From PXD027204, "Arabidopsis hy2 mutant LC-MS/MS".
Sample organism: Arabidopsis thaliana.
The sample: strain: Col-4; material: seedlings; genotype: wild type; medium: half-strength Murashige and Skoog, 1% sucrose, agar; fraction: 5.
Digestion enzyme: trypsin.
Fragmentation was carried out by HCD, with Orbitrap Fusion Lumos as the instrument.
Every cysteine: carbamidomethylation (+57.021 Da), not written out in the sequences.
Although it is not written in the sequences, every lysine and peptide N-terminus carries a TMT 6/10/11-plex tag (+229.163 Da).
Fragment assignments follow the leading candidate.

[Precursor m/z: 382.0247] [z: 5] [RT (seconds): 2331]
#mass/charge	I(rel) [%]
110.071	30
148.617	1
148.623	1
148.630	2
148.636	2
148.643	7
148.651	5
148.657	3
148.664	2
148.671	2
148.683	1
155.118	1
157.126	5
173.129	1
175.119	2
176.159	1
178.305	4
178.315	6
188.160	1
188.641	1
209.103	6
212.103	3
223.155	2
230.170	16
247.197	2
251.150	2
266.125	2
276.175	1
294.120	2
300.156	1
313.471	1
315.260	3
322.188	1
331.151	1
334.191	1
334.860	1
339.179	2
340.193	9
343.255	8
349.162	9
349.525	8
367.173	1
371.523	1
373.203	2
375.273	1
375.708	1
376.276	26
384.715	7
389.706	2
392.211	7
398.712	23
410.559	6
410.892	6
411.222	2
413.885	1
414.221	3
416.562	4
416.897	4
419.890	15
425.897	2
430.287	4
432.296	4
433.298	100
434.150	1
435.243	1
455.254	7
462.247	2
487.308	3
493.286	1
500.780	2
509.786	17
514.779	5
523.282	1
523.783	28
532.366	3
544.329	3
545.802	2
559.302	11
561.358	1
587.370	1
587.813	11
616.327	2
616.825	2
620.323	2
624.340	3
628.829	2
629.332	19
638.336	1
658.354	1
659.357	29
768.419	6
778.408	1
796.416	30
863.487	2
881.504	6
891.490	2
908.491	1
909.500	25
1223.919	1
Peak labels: 433.298 is y2, 110.071 is imm(H), 796.416 is b6, 659.357 is b5, 523.783 is b8 2+, 376.276 is y1, 909.500 is b7, 398.712 is b6 2+, 629.332 is b11-H2O 2+, 230.170 is tag ion, 587.813 is b10 2+, 559.302 is b9 2+, 343.255 is b1, 349.525 is b8 3+, 455.254 is b7 2+, 392.211 is b10 3+, 209.103 is internal-HA, 881.504 is a7, 768.419 is a6, 514.779 is b8-H2O 2+, 430.287 is b2, 487.308 is b3, 315.260 is a1, 532.366 is y3, 544.329 is b4, 373.203 is b9 3+, 425.897 is b11 3+, 891.490 is b7-H2O, 251.150 is internal-HI, 266.125 is internal-HAG, 389.706 is b6-H2O 2+, 223.155 is internal-HI-CO, 188.641 is y1 2+, 638.336 is b11 2+, 778.408 is b6-H2O, 367.173 is internal-HAGT, 322.188 is internal-IHA
Putative peptide: LSGGDHIHAGTVVGK, 99%
Molecular formula: C78[13C]8H142N22[15N]2O24 | Intensity explained: 70% | Bond coverage: 14 of 14 | Residues the ladder does not order: none